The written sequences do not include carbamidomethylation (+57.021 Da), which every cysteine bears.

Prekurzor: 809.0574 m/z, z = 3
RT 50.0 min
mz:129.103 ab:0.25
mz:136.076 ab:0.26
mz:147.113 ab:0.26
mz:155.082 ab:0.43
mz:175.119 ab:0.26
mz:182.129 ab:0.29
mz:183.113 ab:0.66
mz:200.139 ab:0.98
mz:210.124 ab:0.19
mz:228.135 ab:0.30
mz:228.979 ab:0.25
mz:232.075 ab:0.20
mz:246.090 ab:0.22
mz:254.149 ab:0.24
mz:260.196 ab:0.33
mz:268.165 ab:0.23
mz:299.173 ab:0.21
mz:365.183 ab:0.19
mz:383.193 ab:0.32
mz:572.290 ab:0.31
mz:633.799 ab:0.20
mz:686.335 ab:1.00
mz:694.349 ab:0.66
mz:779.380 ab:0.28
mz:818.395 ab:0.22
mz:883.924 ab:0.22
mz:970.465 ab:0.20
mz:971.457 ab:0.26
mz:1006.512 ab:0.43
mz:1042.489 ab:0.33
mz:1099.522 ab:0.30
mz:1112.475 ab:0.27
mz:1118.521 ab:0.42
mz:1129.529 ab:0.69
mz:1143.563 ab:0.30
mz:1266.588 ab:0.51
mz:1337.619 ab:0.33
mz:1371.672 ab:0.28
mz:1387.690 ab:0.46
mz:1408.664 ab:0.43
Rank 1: QVATSTAMGAVAAHSAYNYLNER [high, 99%]
Mods: none | Formula: C103H161N31O35S | Theoretical neutral mass: 2424.1492 Da | Mass error: +0.5 ppm | Bond coverage: 12 of 22 | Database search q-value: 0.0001 | Precursor neutral mass: 2424.150 Da
Fragment matches: 136.076 [imm Y]; 175.119 [y(1)]; 200.139 [a(2)]; 210.124 [b(2)-H2O]; 228.135 [b(2)]; 299.173 [b(3)]; 383.193 [b(4)-NH3]; 633.799 [y(10) 2+]; 694.349 [y(5)]; 818.395 [y(15) 2+]; 883.924 [y(16) 2+]; 971.457 [y(7)]; 1042.489 [y(8)]; 1099.522 [y(21) 2+]; 1129.529 [y(9)]; 1266.588 [y(10)]; 1337.619 [y(11)]; 1408.664 [y(12)]

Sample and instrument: The sample: organism: Metallosphaera javensis; material: whole cells; treatment: none (host monoculture). The enzyme used for digestion was trypsin. Measured on Orbitrap Exploris 480 (HCD).